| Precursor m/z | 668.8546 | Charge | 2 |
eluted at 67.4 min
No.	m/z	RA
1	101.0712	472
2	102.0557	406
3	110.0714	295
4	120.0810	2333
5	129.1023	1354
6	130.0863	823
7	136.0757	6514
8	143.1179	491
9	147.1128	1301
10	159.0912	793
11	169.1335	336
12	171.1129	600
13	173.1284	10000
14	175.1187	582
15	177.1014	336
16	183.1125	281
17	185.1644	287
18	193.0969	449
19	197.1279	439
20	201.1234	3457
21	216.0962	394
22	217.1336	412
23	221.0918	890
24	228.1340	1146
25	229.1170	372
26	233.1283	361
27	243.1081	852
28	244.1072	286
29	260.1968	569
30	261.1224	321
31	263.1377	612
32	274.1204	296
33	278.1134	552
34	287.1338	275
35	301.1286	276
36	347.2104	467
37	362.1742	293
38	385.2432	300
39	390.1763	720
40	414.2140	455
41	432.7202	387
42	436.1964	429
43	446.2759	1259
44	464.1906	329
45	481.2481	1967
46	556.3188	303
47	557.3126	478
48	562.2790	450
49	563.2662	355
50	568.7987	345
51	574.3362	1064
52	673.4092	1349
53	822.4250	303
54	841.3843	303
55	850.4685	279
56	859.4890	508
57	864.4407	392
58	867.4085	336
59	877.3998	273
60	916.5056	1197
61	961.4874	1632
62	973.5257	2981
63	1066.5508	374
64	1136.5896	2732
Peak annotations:
y(1): 147.1128
y(2): 260.1968
y(3): 446.2759
y(4): 574.3362
y(5): 673.4092
y(6): 859.4890
y(7): 916.5056
y(8): 973.5257
y(9): 1136.5896
y(9)++: 568.7987
b(2): 201.1234
y(1)-H2O: 129.1023
y(1)-NH3: 130.0863
y(4)-NH3: 557.3126
b(2)-H2O: 183.1125
a(2): 173.1284
internal-YG-CO: 193.0969
internal-YG: 221.0918
internal-VQ: 228.1340
internal-GW: 244.1072
internal-YGG: 278.1134
internal-GGW: 301.1286
internal-WVQ: 414.2140
internal-YGGW: 464.1906
imm. Q: 101.0712
imm. Y: 136.0757
imm. W: 159.0912
Sequence: SIYGGWVQWIK - 99%
Molecular formula: C66H93N15O15 | Theoretical neutral mass: 1335.6976 Da | Precursor mass error: -2.2 ppm | Cleavages seen: 9 of 10 | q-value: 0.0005

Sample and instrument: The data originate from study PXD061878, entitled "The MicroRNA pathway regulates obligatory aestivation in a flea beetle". Sampled organism(s): Psylliodes chrysocephalus. Recorded for this sample: material: whole body, adult females (pool of 4). Proteins were cut into peptides with trypsin. Fragmentation was carried out by HCD, with Q Exactive as the instrument.